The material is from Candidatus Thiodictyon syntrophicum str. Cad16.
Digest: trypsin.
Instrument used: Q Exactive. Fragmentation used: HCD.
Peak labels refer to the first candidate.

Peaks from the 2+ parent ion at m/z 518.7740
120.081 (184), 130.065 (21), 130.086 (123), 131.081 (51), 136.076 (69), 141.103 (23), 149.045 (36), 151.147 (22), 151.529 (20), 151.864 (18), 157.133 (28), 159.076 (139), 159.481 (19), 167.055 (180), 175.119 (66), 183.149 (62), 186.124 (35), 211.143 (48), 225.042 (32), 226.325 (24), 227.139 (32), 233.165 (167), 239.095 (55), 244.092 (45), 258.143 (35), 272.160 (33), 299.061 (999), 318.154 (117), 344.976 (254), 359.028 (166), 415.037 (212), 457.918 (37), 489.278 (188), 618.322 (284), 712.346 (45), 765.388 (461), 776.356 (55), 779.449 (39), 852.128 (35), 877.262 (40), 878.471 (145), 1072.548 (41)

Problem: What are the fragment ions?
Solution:
- 175.12: y_1
- 489.28: y_4
- 618.32: y_5
- 765.39: y_6
- 878.47: y_7
- 159.08: b_2
- 272.16: b_3
- 131.08: a_2
- 120.08: Imm-F

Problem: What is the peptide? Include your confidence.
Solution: SALFESNLR (0.99)

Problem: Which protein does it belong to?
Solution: Phosphoribosylaminoimidazole-succinocarboxamide synthase (purC, A0A2K8U841), residues 2 to 10.

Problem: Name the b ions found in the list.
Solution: b2 and b3.

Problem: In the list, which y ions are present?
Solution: y1, y4, y5, y6 and y7.